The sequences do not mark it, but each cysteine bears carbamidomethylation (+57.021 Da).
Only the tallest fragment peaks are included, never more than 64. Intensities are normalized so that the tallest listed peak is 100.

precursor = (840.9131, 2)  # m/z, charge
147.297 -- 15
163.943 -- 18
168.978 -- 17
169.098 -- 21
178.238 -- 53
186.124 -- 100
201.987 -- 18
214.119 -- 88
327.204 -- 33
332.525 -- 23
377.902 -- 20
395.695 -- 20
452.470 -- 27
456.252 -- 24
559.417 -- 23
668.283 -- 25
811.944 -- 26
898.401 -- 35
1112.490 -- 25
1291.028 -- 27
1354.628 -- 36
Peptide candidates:
  NVIELVDVMYNDEK - highly likely, 90%
Bond coverage: 6 of 13 | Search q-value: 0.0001 | Observed mass: 1679.812 Da | Stretches of unproven order: N1-V2, V6-D7, V8-M9, Y10-K14
Matched peaks:
147.297 -- 15 = ?
163.943 -- 18 = ?
168.978 -- 17 = ?
169.098 -- 21 = ?
178.238 -- 53 = ?
186.124 -- 100 = a2
201.987 -- 18 = ?
214.119 -- 88 = b2
327.204 -- 33 = b3
332.525 -- 23 = ?
377.902 -- 20 = ?
395.695 -- 20 = ?
452.470 -- 27 = ?
456.252 -- 24 = b4
559.417 -- 23 = ?
668.283 -- 25 = y5
811.944 -- 26 = ?
898.401 -- 35 = y7
1112.490 -- 25 = y9
1291.028 -- 27 = ?
1354.628 -- 36 = y11

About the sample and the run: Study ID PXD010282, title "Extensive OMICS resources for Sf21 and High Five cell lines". The study covers Spodoptera frugiperda and Trichoplusia ni. The sample: strain: High Five; material: cells; extract: tryptic peptides, high pH reversed-phase prefractionated; method: MaxQuant Andromeda peak list, HCD FTMS. The proteins underwent trypsin digestion. Charge deconvolution was applied to those fragments whose charge was readable.